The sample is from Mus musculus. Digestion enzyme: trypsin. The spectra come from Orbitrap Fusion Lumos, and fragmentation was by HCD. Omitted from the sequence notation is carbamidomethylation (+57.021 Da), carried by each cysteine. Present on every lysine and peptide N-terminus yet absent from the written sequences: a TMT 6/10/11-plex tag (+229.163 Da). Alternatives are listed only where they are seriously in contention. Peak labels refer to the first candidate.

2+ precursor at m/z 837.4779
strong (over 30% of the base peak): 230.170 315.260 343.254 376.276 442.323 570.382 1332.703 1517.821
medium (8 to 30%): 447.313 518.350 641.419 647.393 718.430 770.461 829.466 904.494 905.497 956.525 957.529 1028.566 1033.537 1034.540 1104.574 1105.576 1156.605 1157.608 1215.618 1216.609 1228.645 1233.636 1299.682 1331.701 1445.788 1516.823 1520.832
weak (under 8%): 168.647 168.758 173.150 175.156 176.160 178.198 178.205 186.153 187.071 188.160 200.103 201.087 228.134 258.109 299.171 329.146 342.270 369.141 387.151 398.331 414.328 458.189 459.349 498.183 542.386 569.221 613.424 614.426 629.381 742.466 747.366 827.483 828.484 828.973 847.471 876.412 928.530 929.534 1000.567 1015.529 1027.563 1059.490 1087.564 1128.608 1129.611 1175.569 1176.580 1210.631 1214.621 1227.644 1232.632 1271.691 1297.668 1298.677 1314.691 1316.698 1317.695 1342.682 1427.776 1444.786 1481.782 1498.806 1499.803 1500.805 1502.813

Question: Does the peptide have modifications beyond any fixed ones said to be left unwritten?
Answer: None to report.

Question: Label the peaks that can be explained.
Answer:
int. EG: 187.071
int. QA: 200.103
int. AE: 201.087
int. VQ: 228.134
tag ion: 230.170
int. AEG: 258.109
int. VQA: 299.171
a1: 315.260
int. QAE: 329.146
b1: 343.254
y1: 376.276
int. AEGE: 387.151
a2: 414.328
b2: 442.323
y2: 447.313
y3: 518.350
a3: 542.386
b3: 570.382
a4: 613.424
y4-H2O: 629.381
b4: 641.419
y4: 647.393
y5: 718.430
a5: 742.466
b5: 770.461
b6: 827.483
b6+i: 828.484
y6-H2O: 829.466
y6: 847.471
y7: 904.494
a7: 928.530
a7+i: 929.534
b7: 956.525
y8-H2O: 1015.529
b8: 1027.563
y8: 1033.537
y9: 1104.574
a9: 1128.608
b9: 1156.605
y10-H2O: 1214.621
b10: 1227.644
y10: 1232.632
b11: 1298.677
y11: 1331.701

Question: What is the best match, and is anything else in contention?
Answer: IVQAEGEAEAAK
Posterior probability: 99%
Not ruled out: none